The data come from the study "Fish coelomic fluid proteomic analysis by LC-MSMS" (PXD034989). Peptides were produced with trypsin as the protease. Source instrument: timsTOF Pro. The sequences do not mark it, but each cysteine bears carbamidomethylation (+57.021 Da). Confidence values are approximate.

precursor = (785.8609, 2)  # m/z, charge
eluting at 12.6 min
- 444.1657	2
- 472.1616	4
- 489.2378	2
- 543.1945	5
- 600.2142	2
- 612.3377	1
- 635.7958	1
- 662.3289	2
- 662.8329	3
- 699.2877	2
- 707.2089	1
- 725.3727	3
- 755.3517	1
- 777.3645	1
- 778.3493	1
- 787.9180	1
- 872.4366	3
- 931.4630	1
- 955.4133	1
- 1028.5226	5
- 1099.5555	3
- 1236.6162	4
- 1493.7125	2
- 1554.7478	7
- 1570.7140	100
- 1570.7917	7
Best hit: SCSHAGVFHVGGEAR
Confidence in the match: 0.99
Modified residues: only the fixed ones | Chemical formula: C65H99N23O21S | Monoisotopic mass: 1569.7107 Da | Bonds covered: 8 of 14 | Residues whose order the peaks leave open: S1-C2, H9-V10, G11-R15
Explained peaks: a4 444.1657 | b4 472.1616 | y5 489.2378 | b5 543.1945 | b6 600.2142 | y13^2+ 662.3289 | y13^2+ isotope 662.8329 | b7 699.2877 | y7 725.3727 | y8 872.4366 | y10 1028.5226 | y11 1099.5555 | y12 1236.6162 | precursor 1570.7140